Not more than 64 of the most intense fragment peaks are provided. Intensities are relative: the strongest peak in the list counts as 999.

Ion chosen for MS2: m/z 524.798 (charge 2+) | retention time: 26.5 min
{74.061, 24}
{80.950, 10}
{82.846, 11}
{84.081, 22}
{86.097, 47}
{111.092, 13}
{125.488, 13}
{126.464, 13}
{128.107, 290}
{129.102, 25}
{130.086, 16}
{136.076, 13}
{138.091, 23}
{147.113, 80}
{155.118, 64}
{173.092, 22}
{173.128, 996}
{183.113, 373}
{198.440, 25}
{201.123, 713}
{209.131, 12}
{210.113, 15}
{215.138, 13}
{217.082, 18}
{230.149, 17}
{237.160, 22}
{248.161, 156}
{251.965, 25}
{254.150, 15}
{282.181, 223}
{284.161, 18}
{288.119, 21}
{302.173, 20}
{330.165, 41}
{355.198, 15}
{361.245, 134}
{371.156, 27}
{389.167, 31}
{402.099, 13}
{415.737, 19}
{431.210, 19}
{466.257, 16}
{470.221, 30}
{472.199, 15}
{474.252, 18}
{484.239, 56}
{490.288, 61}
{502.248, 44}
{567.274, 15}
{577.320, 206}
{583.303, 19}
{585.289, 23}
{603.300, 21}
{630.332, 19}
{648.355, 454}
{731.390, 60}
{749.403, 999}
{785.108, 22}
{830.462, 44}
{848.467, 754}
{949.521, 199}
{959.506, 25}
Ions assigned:
y_1	147.113
y_2	248.161
y_3	361.245
y_4	490.288
y_5	577.320
y_6	648.355
y_7	749.403
y_8	848.467
y_9	949.521
b_2	201.123
y_1-H2O	129.102
y_1-NH3	130.086
y_2-H2O	230.149
y_7-H2O	731.390
y_8-H2O	830.462
y_8-H2O^2+	415.737
y_9-H2O^2+	466.257
b_2-H2O	183.113
b_3-H2O	282.181
a_2	173.128
TA internal	173.092
LT internal	215.138
SE internal	217.082
TVT-H2O internal	284.161
ASE internal	288.119
TVT internal	302.173
SEL internal	330.165
TASE internal	389.167
imm(T)	74.061
imm(K-NH3)	84.081
imm(L/I)	86.097
Potential peptides: {"VTVTASELTK": "almost certain, 99%"}
Mods: none
Molecular formula: C45H81N11O17
Share of listed intensity explained: 86%
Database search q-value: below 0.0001
Protein match: Fungal lipase-type domain-containing protein (SMACR_03086, A0A8S8ZEI7)
Location: 29-38
Taxon: Sordaria macrospora
Precursor neutral mass: 1047.581 Da

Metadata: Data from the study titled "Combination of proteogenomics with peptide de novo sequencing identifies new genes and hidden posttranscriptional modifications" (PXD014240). Species of origin: Sordaria macrospora. Sample details: strain: R19027 (wild type); genotype: wild type; genome: PRJNA391581; material: mycelium; time: 7 days; medium: BMM liquid medium; method: trypsin digestion, pH 8. Digest: trypsin.